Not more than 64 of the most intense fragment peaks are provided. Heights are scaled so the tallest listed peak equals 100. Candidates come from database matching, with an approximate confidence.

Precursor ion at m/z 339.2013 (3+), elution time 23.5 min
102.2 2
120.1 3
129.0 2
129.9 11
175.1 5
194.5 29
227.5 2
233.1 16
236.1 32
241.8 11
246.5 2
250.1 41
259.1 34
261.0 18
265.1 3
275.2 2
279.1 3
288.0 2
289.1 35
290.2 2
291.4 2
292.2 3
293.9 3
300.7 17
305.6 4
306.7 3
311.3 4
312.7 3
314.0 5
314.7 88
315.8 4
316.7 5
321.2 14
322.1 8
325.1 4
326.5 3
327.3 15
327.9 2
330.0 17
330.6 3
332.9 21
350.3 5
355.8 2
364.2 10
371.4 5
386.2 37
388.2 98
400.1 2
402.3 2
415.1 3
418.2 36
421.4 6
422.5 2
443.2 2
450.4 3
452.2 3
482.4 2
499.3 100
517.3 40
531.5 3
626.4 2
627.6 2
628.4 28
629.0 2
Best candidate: KLSGIEVNR - 0.99
Molecular formula: C43H78N14O14
Cleavages seen: 5 of 8
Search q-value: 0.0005
Protein match: Large ribosomal subunit protein bL20 (rplT, P55873)
Protein's organism: Bacillus subtilis
Neutral mass: 1014.582 Da
Peptide ends: one end was not made by the enzyme
Ions assigned:
y1 175.1
y2 289.1
y3 388.2
y3++ 194.5
y4 517.3
y4++ 259.1
b4 386.2
b5 499.3
b5++ 250.1
b6 628.4
b6++ 314.7
b7++ 364.2
b8++ 421.4

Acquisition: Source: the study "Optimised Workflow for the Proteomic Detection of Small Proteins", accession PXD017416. The analysed material came from Bacillus subtilis subsp. subtilis str. 168. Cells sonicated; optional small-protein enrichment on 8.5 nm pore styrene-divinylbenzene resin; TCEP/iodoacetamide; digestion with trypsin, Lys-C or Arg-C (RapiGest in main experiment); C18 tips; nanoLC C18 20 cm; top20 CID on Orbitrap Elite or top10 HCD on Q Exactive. Experimental condition: strain: 168 trp+; material: cells; extract: trypsin digest; method: LTQ Orbitrap Elite, CID. Cleaved with trypsin. Ion dissociation was performed by CID. Expect fragment mass errors of up to 0.5 m/z.